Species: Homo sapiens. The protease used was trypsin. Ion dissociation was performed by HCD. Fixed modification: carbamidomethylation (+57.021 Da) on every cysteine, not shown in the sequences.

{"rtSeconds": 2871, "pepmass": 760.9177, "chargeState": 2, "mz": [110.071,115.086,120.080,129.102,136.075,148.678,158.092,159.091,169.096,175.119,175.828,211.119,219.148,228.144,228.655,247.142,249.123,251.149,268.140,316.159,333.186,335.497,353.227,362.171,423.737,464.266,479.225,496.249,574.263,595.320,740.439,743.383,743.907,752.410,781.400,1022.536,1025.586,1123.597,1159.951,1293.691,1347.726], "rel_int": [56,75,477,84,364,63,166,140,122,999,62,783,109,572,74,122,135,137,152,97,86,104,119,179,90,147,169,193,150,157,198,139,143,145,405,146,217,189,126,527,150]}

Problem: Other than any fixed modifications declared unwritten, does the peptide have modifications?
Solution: The answer is no.

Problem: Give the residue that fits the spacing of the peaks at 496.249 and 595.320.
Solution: The gap is 99.071, which matches valine (V), residue mass 99.068.

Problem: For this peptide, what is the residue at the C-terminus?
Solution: R, that is, arginine.

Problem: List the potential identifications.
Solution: ARGLTLQWVYSAR
Match confidence: secure, 99%

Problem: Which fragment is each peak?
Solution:
immonium Y	136.075
y1-17	158.092
immonium W	159.091
y1	175.119
b2-17	211.119
b2	228.144
b3-17	268.140
y3-17	316.159
y3	333.186
y4-17	479.225
y4	496.249
y5	595.320
b7	740.439
prec-17^2+	752.410
y6	781.400
y8	1022.536
b9	1025.586
y9	1123.597
y11	1293.691

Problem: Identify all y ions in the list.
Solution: y1, y3, y4, y5, y6, y8, y9 and y11.